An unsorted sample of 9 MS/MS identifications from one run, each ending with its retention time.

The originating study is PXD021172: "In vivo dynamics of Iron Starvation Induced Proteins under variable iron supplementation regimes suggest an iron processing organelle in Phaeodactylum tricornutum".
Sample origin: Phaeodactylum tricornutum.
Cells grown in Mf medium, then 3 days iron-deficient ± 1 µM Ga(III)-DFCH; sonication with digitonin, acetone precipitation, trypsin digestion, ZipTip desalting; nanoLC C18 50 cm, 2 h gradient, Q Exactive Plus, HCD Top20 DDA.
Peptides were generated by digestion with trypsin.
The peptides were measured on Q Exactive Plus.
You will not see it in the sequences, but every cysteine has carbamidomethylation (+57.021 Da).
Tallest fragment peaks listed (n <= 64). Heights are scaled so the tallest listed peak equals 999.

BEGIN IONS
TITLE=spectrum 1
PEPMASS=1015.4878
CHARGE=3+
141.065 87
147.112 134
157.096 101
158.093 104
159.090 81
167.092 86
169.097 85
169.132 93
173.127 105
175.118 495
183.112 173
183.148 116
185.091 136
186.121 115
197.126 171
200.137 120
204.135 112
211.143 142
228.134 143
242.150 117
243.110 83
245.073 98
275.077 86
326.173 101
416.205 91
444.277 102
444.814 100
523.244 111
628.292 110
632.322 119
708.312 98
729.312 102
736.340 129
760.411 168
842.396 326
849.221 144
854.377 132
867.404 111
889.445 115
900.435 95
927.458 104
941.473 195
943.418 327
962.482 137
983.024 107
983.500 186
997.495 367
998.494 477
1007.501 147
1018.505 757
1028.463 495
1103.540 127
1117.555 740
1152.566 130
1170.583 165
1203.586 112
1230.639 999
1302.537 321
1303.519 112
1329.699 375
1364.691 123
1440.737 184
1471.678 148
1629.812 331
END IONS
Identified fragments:
147.112	y1
444.277	y4
760.411	y6
889.445	y7
1018.505	y8
1117.555	y9
1230.639	y10
1329.699	y11
1629.812	y14
729.312	b6
842.396	b7
1028.463	b9
1302.537	b11
708.312	b12++
1440.737	y12-NH3
183.148	int PL-CO
200.137	int NI-CO
211.143	int PL
228.134	int NI
245.073	int DE
275.077	int CN
Putative IDs: {"YLAHDELGECNIGDQVLVEECRPLSK": "99%"}
RT: 48.2 min

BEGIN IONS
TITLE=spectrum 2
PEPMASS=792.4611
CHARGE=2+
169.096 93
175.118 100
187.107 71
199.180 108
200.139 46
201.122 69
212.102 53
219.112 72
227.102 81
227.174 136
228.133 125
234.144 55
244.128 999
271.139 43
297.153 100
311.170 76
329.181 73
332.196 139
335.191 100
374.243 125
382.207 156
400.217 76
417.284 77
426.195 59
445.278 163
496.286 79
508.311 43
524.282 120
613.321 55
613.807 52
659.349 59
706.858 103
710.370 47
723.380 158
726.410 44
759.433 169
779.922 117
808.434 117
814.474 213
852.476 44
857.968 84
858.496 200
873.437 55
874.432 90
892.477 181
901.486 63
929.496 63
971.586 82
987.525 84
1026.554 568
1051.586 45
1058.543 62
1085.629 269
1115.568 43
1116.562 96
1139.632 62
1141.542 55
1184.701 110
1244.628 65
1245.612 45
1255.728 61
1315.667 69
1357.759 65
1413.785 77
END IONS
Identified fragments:
175.118	y1
814.474	y8
929.496	y9
1026.554	y10
1139.632	y11
227.174	b2
374.243	b3
445.278	b4
199.180	a2
417.284	a4
332.196	int IFA
Putative IDs: {"LIFALPDGPSIVSVR": "99%"}
RT: 72.9 min

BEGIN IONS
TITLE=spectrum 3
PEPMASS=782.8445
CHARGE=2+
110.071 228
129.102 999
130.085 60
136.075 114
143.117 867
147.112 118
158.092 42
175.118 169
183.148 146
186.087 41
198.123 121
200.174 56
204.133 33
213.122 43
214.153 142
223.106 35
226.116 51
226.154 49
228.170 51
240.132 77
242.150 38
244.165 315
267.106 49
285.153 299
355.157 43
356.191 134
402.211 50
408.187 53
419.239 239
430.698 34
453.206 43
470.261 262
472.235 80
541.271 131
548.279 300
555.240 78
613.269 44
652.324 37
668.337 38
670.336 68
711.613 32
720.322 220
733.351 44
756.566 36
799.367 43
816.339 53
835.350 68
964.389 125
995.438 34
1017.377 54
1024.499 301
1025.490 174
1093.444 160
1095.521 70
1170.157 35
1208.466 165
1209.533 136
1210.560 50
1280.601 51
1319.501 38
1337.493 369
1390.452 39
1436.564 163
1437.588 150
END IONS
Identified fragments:
175.118	y1
419.239	y3
548.279	y4
720.322	y6
835.350	y7
964.389	y8
1093.444	y9
1208.466	y10
1337.493	y11
1436.564	y12
228.170	b2
472.235	b4
1017.377	b9
158.092	y1-NH3
402.211	y3-NH3
1319.501	y11-H2O
200.174	a2
Putative IDs: {"KVEDEEDGDEPFR": "99%"}
RT: 22.6 min

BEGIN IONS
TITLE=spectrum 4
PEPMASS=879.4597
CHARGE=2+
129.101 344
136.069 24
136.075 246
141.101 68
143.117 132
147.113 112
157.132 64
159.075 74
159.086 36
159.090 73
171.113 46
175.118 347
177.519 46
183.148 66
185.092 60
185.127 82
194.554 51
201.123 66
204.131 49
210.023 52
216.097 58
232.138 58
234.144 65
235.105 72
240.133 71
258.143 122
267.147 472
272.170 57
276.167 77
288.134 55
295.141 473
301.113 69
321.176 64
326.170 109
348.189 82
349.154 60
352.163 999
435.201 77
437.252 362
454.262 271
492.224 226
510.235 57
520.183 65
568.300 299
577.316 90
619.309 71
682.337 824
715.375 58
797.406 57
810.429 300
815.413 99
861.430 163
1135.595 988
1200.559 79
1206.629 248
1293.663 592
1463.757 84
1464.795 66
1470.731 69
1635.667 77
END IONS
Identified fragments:
147.113	y1
234.144	y2
321.176	y3
682.337	y6
810.429	y7
1135.595	y10
568.300	y10++
1206.629	y11
1293.663	y12
1463.757	y14
295.141	b2
352.163	b3
129.101	y1-H2O
797.406	b15-H2O++
267.147	a2
143.117	int GI-CO
159.075	int SA
171.113	int GI
201.123	int IS
240.133	int GIS-H2O
258.143	int GIS
326.170	int PLD
454.262	int PLDK
136.075	imm Y
Putative IDs: {"FFGISAPLDKPYTSSK": "99%"}
RT: 50.4 min

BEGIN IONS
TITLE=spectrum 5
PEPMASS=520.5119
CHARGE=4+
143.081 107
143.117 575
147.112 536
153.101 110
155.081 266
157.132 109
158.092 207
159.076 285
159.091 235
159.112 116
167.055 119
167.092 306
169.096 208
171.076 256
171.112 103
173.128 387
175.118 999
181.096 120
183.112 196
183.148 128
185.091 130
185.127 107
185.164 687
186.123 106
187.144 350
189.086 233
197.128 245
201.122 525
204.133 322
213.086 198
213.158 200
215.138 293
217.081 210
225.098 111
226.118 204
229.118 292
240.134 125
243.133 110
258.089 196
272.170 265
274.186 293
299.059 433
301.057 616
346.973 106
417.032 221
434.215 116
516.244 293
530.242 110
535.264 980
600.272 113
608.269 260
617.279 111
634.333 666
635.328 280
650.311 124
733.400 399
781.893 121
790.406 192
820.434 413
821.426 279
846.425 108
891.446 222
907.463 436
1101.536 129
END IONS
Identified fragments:
175.118	y1
274.186	y2
434.215	y3
535.264	y4
634.333	y5
733.400	y6
820.434	y7
907.463	y8
1101.536	y10
158.092	y1-NH3
781.893	y14-H2O++
183.148	a2
Putative IDs: {"LPCQHTLQGHSSVVTCVR": "99%"}
RT: 22.7 min

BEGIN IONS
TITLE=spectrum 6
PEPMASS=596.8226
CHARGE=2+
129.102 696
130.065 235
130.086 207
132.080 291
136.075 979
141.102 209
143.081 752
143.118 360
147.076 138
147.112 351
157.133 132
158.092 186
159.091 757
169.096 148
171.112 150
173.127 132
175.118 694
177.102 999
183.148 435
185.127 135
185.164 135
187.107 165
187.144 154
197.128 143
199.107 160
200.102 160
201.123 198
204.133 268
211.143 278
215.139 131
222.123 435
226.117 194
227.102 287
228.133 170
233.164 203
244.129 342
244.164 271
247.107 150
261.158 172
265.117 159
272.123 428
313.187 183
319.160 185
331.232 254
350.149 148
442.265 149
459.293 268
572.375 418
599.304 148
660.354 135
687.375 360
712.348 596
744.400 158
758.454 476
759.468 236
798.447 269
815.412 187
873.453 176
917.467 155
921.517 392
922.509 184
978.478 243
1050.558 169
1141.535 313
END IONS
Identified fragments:
147.112	y1
331.232	y3
459.293	y4
572.375	y5
758.454	y6
921.517	y7
1050.558	y8
143.081	b2
272.123	b3
129.102	y1-H2O
130.086	y1-NH3
442.265	y4-NH3
244.129	a3
313.187	int IQA
136.075	imm Y
159.091	imm W
Putative IDs: {"AAEYWIQALK": "99%"}
RT: 54.7 min

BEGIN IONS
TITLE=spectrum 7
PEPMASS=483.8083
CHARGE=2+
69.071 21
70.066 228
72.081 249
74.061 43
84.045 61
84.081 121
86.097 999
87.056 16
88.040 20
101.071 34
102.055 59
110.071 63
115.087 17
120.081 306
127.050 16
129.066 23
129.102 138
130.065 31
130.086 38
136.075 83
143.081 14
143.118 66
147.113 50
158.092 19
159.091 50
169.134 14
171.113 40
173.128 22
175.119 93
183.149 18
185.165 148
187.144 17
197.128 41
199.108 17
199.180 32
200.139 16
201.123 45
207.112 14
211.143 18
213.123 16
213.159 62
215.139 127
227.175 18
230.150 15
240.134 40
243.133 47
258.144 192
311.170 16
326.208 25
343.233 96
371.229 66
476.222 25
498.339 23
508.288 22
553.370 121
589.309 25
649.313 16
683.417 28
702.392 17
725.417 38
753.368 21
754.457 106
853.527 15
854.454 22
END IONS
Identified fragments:
175.119	y1
498.339	y4
683.417	y6
754.457	y7
853.527	y8
213.159	b2
158.092	y1-NH3
185.165	a2
115.087	int AA-CO
143.081	int AA
143.118	int VA-CO
171.113	int VA
183.149	int PL-CO
199.180	int LL-CO
211.143	int PL
227.175	int LL
70.066	imm P
72.081	imm V
86.097	imm L/I
87.056	imm N
Putative IDs: {"IVAANPLLR": "99%"}
RT: 38.9 min

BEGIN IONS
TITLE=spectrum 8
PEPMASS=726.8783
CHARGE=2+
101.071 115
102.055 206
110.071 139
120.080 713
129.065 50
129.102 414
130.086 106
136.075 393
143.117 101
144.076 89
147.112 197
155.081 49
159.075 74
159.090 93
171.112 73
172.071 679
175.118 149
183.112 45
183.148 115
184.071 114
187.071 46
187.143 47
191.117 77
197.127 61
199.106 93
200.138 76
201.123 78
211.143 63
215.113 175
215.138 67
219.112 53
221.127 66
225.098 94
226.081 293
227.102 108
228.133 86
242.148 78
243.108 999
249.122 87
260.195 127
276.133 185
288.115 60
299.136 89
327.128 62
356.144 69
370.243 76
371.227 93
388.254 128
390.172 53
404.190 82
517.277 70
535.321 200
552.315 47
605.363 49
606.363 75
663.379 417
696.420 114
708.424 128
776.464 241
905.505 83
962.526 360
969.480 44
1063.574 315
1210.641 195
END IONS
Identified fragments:
147.112	y1
260.195	y2
388.254	y3
535.321	y4
606.363	y5
663.379	y6
776.464	y7
905.505	y8
962.526	y9
1063.574	y10
1210.641	y11
172.071	b2
243.108	b3
390.172	b4
129.102	y1-H2O
130.086	y1-NH3
370.243	y3-H2O
371.227	y3-NH3
225.098	b3-H2O
226.081	b3-NH3
144.076	a2
215.113	a3
129.065	int GA
143.117	int IG-CO
159.075	int TG
171.112	int IG
187.071	int GE
191.117	int AF-CO
219.112	int AF
221.127	int FT-CO
242.148	int QI
249.122	int FT
276.133	int FQ
404.190	int GAFQ
101.071	imm Q
102.055	imm E
120.080	imm F
Putative IDs: {"NGAFTGEIGAFQIK": "99%"}
RT: 56.3 min

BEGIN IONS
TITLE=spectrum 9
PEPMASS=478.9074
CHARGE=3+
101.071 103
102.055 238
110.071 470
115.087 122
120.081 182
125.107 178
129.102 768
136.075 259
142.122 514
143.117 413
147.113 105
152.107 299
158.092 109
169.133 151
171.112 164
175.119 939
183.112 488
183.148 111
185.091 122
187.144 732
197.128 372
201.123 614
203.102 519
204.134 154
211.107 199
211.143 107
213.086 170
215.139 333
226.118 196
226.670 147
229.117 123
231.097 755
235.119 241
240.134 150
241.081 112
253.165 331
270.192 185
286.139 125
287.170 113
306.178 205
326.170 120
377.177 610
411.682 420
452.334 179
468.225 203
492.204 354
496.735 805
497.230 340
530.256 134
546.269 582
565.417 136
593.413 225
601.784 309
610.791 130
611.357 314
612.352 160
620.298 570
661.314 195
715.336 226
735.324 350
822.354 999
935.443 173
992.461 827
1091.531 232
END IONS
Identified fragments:
175.119	y1
377.177	y3
492.204	y4
620.298	y5
735.324	y6
822.354	y7
411.682	y7++
935.443	y8
468.225	y8++
992.461	y9
496.735	y9++
1091.531	y10
546.269	y10++
610.791	y11++
661.314	y12++
215.139	b2
158.092	y1-NH3
601.784	y11-H2O++
197.128	b2-H2O
326.170	b3-H2O
187.144	a2
143.117	int GL-CO
171.112	int GL
183.112	int LS-H2O
201.123	int LS
203.102	int TE-CO
211.107	int EV-H2O
213.086	int TE-H2O
229.117	int EV
231.097	int TE
286.139	int EVG
102.055	imm E
Putative IDs: {"LTEVGLSDKDSDR": "99%"}
RT: 20.9 min